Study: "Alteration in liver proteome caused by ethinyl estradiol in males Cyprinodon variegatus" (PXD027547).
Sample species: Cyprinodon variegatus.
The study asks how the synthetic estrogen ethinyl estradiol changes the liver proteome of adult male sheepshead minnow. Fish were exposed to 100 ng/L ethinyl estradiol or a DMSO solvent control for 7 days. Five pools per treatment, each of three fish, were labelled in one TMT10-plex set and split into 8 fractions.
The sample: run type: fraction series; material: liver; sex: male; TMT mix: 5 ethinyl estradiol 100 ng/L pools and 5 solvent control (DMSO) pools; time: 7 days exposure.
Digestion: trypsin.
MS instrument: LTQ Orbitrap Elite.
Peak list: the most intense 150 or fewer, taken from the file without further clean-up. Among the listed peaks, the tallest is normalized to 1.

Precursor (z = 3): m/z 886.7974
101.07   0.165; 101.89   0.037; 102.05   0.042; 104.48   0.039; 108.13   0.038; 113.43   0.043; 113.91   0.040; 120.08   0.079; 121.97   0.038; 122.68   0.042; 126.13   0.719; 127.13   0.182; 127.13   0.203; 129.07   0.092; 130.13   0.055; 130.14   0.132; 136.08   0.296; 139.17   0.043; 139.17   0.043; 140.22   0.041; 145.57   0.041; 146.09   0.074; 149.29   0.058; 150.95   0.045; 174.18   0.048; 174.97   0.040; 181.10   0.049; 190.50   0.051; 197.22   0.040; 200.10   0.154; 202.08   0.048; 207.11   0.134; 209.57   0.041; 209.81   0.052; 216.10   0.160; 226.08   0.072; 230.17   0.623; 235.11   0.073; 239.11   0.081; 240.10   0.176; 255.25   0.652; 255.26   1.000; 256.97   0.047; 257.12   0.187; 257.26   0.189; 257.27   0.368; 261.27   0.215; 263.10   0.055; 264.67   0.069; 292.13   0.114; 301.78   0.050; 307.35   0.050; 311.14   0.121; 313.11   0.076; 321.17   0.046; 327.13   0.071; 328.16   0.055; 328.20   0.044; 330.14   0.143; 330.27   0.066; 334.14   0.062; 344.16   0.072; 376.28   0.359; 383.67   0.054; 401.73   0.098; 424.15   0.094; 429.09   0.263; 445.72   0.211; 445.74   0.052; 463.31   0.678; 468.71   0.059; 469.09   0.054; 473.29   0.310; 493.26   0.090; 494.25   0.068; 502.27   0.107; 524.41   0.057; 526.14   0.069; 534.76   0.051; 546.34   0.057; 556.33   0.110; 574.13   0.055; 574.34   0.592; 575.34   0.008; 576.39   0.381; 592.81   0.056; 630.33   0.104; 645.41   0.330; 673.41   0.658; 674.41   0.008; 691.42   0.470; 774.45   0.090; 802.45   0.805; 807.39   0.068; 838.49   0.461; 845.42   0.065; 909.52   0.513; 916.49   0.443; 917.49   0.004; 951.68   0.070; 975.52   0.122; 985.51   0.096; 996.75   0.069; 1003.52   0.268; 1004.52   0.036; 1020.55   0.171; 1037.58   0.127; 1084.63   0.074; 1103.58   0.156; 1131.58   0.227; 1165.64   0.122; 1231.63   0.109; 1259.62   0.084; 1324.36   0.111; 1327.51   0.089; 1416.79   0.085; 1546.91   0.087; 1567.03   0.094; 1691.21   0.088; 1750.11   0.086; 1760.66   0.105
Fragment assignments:
b5: 802.45
reporter: 126.13
y2: 463.31
b4: 673.41
intact tag: 230.17
b3: 574.34
y6: 909.52
y4: 691.42
y5: 838.49
b6: 916.49
y3: 576.39
y1: 376.28
a4: 645.41
b2: 473.29
Y immonium: 136.08
b7: 1003.52
b8: 1131.58
reporter: 127.13
int QQ: 257.12
reporter: 127.13
y7-NH3: 1020.55
Q immonium: 101.07
int SQ: 216.10
int QA: 200.10
int NSQ: 330.14
int AY-CO: 207.11
reporter: 130.14
y7: 1037.58
y8: 1165.64
int YQ: 292.13
b3-H2O: 556.33
b7++: 502.27
b9++: 630.33
b5++: 401.73
b7-H2O: 985.51
a5: 774.45
b7-H2O++: 493.26
F immonium: 120.08
int AY: 235.11
int SQQ: 344.16
a1: 330.27
int AFD: 334.14
a3: 546.34
int QQA: 328.16
reporter: 130.13
int FD: 263.10
int NS: 202.08
b4-H2O++: 328.20
E immonium: 102.05
b7 13C: 1004.52
b3 13C: 575.34
b4 13C: 674.41
b6 13C: 917.49
Rank 1: K[TMT6plex]DTVENSQQAYQQAFDISK[TMT6plex]
Chance of being right: 99%
Modifications: a TMT 6/10/11-plex tag on K1 and a TMT 6/10/11-plex tag on K19 | Molecular formula: C110[13C]8H186N28[15N]2O39 | Monoisotopic mass: 2657.3703 Da | Matched intensity: 62% | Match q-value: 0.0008 | Protein match: Tyrosine 3-monooxygenase/tryptophan 5-monooxygenase activation protein beta (A0A3Q2D2A7) | Position in protein: 139-157 | Order not fixed by the main ion series: K1-D2, A10-Y11